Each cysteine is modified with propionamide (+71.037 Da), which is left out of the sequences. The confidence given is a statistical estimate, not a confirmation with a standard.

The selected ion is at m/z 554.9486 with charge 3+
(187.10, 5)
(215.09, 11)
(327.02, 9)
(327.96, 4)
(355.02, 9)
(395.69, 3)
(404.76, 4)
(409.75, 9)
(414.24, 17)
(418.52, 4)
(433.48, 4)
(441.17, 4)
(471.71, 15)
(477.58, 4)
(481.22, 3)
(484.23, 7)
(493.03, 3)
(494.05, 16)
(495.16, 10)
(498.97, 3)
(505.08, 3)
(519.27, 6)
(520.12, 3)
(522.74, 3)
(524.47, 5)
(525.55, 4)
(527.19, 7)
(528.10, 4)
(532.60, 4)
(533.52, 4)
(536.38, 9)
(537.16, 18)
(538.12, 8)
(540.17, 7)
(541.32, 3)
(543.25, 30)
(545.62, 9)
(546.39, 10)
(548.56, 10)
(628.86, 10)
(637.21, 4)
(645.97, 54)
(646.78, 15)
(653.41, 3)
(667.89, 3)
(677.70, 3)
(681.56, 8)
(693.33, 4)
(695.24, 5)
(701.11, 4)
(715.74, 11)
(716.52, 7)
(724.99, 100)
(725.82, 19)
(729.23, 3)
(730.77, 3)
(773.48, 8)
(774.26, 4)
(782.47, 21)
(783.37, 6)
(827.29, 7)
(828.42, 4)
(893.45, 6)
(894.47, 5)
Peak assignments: [(827.29, "y6"), (414.24, "y6++"), (519.27, "y8++ +PI"), (645.97, "y10++ +PR"), (681.56, "y11++ +A"), (724.99, "y12++ +S"), (782.47, "y13++ +D"), (215.09, "b2 +VD"), (773.48, "y13-H2O++"), (355.02, "b4-H2O"), (409.75, "b8-H2O++"), (828.42, "y6 iso1")]
Proposed peptide: VDSAPRPIPSWYM[+15.9949]K (probable) / VDSAPRPIPSW[+15.9949]YMK (unlikely)
Positional isomers that this scan does not fully resolve.
PTMs: oxidation on M13
Formula: C76H115N19O21S
Calculated monoisotopic mass: 1661.8236 Da
Error: +0.2 ppm
Explained intensity: 42%
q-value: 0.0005
Protein match: Msx2-interacting protein (Spen, Q62504)
Taxon: Mus musculus
Neutral mass: 1661.824 Da

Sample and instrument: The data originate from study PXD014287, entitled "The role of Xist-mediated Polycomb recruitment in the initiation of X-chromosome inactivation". The origin of the sample is Mus musculus. Sample conditions: strain: male embryonic stem cells, Xist-TetOP; material: differentiating embryonic stem cells; treatment: doxycycline (Xist induction); dose: 1.5 µg/ml; time: day 3 of differentiation; medium: LIF withdrawal differentiation medium (DMEM, 10% FBS); extract: Xist ChIRP pull-down, SDS-PAGE separated. The protease used was trypsin. The measurements were made on LTQ Orbitrap Velos. Expect fragment mass errors of up to 0.5 m/z.